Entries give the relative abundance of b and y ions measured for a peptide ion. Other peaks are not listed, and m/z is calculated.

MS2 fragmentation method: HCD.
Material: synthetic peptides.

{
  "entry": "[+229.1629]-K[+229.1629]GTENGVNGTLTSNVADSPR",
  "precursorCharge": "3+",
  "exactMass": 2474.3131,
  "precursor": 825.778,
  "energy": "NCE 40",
  "peakList": [[175.1190,44,"y1"],[272.1717,20,"y2"],[294.2177,3,"b1 2+"],[322.7284,3,"b2 2+"],[359.2037,100,"y3"],[373.2523,7,"b3 2+"],[437.7736,23,"b4 2+"],[474.2307,10,"y4"],[494.7950,47,"b5 2+"],[523.3057,79,"b6 2+"],[545.2678,14,"y5"],[572.8400,22,"b7 2+"],[587.4281,11,"b1"],[629.8615,34,"b8 2+"],[644.3362,10,"y6"],[644.4496,3,"b2"],[658.3721,22,"b9 2+"],[708.8960,12,"b10 2+"],[745.4973,4,"b3"],[758.3792,11,"y7"],[765.4380,4,"b11 2+"],[845.4112,24,"y8"],[874.5399,8,"b4"],[916.4993,3,"b14 2+"],[946.4589,35,"y9"],[988.5828,17,"b5"],[1045.6042,19,"b6"],[1059.5430,20,"y10"],[1102.5815,4,"b18 2+"],[1144.6726,8,"b7"],[1160.5906,11,"y11"],[1217.6121,15,"y12"],[1258.7156,4,"b8"],[1331.6550,18,"y13"],[1430.7234,3,"y14"],[1487.7449,3,"y15"]]
}

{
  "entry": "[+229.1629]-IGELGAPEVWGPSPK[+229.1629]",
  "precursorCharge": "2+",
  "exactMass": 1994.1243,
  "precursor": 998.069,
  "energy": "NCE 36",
  "peakList": [[343.2543,23,"b1"],[376.2757,32,"y1"],[400.2757,14,"b2"],[473.3285,100,"y2"],[529.3184,48,"b3"],[560.3605,6,"y3"],[642.4024,22,"b4"],[657.4133,43,"y4"],[699.4238,47,"b5"],[714.4348,62,"y5"],[770.4610,63,"b6"],[867.5137,21,"b7"],[900.5141,43,"y6"],[996.5563,31,"b8"],[999.5825,10,"y7"],[1095.6248,33,"b9"],[1225.6779,36,"y9"],[1281.7041,14,"b10"],[1296.7150,5,"y10"],[1338.7255,10,"b11"],[1353.7365,10,"y11"],[1466.8204,5,"y12"],[1522.8103,5,"b13"],[1652.8845,4,"y14"]]
}

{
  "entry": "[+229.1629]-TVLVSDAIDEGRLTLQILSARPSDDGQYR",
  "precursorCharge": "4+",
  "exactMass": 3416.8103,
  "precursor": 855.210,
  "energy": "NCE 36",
  "peakList": [[175.1190,43,"y1"],[331.2179,29,"b1"],[430.2863,29,"b2"],[523.2623,86,"y4"],[543.3704,29,"b3"],[638.2892,43,"y5"],[642.4388,29,"b4"],[716.0503,43,"y19 3+"],[743.4092,14,"b12 2+"],[759.0645,100,"y20 3+"],[827.8128,29,"b21 3+"],[844.4977,86,"b6"],[850.4750,14,"b14 2+"],[858.7805,86,"y23 3+"],[910.4685,29,"y16 2+"],[915.5349,29,"b7"],[927.5167,57,"b24 3+"],[937.4010,57,"y8"],[965.8590,71,"b25 3+"],[971.0463,43,"b16 2+"],[996.8510,29,"y27 3+"],[1027.5524,43,"b27 3+"],[1029.8738,14,"y28 3+"],[1081.9069,14,"b28 3+"],[1143.6459,43,"b9"]]
}

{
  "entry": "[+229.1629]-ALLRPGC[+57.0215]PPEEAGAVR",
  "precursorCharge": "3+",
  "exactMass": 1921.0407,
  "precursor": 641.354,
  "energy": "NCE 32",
  "peakList": [[175.1190,65,"y1"],[274.1874,2,"y2"],[301.2073,9,"b1"],[342.2419,38,"b4 2+"],[402.2459,3,"y4"],[414.2914,12,"b2"],[414.7141,6,"y8 2+"],[419.2790,5,"b6 2+"],[463.2405,62,"y9 2+"],[473.2831,35,"y5"],[499.2943,38,"b7 2+"],[527.3754,9,"b3"],[547.8207,9,"b8 2+"],[602.3256,20,"y6"],[660.8684,29,"b10 2+"],[683.4766,3,"b4"],[725.3897,65,"b11 2+"],[731.3682,8,"y7"],[754.8856,8,"y14 2+"],[760.9083,14,"b12 2+"],[789.4190,66,"b13 2+"],[811.4276,32,"y15 2+"],[824.9376,100,"b14 2+"],[828.4210,28,"y8"],[874.4717,37,"b15 2+"],[925.4738,65,"y9"],[997.5814,6,"b7"],[1142.5259,3,"y11"],[1239.5786,23,"y12"]]
}

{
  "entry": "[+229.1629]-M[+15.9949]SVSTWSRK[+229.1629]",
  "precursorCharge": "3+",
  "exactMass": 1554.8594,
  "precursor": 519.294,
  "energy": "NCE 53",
  "peakList": [[266.6920,11,"y2 2+"],[310.2081,5,"y3 2+"],[376.2757,100,"y1"],[377.2056,9,"b1"],[403.2477,25,"y4 2+"],[453.7716,13,"y5 2+"],[464.2376,10,"b2"],[497.2876,4,"y6 2+"],[532.3768,2,"y2"],[546.8218,28,"y7 2+"],[563.3060,3,"b3"],[590.3378,10,"y8 2+"],[619.4089,3,"y3"],[650.3381,4,"b4"],[805.4882,2,"y4"],[993.5679,5,"y6"]]
}

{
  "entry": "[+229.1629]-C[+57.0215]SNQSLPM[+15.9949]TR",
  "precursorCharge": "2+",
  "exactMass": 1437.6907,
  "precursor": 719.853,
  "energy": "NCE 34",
  "peakList": [[175.1190,40,"y1"],[390.2009,40,"b1"],[520.2548,20,"y4"],[806.3664,40,"b5"],[919.4505,100,"b6"]]
}

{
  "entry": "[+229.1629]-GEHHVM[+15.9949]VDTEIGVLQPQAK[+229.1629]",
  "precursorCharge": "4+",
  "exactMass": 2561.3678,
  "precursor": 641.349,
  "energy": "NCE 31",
  "peakList": [[288.1894,2,"y3 2+"],[336.7157,46,"y4 2+"],[345.6797,1,"b4 2+"],[376.2757,16,"y1"],[395.2139,2,"b5 2+"],[416.2343,2,"b2"],[447.3128,22,"y2"],[460.8854,1,"b10 3+"],[468.7316,3,"b6 2+"],[517.5872,2,"b12 3+"],[518.2658,5,"b7 2+"],[553.2932,3,"b3"],[575.3714,10,"y3"],[575.7793,8,"b8 2+"],[626.3031,7,"b9 2+"],[630.9909,2,"b15 3+"],[672.4242,100,"y4"],[690.3521,4,"b4"],[690.8244,48,"b10 2+"],[716.3875,1,"y17 3+"],[747.3665,18,"b11 2+"],[759.4017,1,"y18 3+"],[775.8772,98,"b12 2+"],[789.4205,6,"b5"],[800.4828,3,"y5"],[825.4114,33,"b13 2+"],[881.9534,5,"b14 2+"],[936.4559,1,"b6"],[945.9827,2,"b15 2+"],[1035.5243,1,"b7"],[1150.5513,1,"b8"]]
}

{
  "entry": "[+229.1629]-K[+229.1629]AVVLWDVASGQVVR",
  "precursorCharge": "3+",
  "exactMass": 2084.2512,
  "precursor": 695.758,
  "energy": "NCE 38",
  "peakList": [[175.1190,26,"y1"],[274.1874,3,"y2"],[294.2177,10,"b1 2+"],[329.7362,36,"b2 2+"],[373.2558,3,"y3"],[379.2704,98,"b3 2+"],[428.8047,100,"b4 2+"],[485.3467,65,"b5 2+"],[558.3358,11,"y5"],[578.3864,11,"b6 2+"],[587.4281,8,"b1"],[635.8998,92,"b7 2+"],[645.3679,25,"y6"],[658.4652,8,"b2"],[685.4340,19,"b8 2+"],[716.4050,41,"y7"],[720.9526,12,"b9 2+"],[757.5336,14,"b3"],[764.4686,2,"b10 2+"],[792.9793,1,"b11 2+"],[815.4734,43,"y8"],[856.6021,17,"b4"],[857.0086,2,"b12 2+"],[930.5003,36,"y9"],[956.0770,1,"b14 2+"],[969.6861,10,"b5"],[1116.5796,25,"y10"],[1229.6637,14,"y11"],[1270.7924,4,"b7"],[1328.7321,6,"y12"],[1427.8005,1,"y13"],[1498.8376,2,"y14"]]
}

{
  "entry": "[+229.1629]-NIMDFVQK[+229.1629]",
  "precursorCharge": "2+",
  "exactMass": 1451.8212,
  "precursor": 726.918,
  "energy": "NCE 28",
  "peakList": [[344.2131,61,"b1"],[376.2757,49,"y1"],[457.2972,59,"b2"],[504.3343,44,"y2"],[588.3377,26,"b3"],[603.4027,20,"y3"],[703.3646,100,"b4"],[750.4711,80,"y4"],[850.4330,14,"b5"],[865.4981,17,"y5"],[949.5015,13,"b6"],[996.5386,22,"y6"],[1077.5601,8,"b7"],[1109.6227,10,"y7"]]
}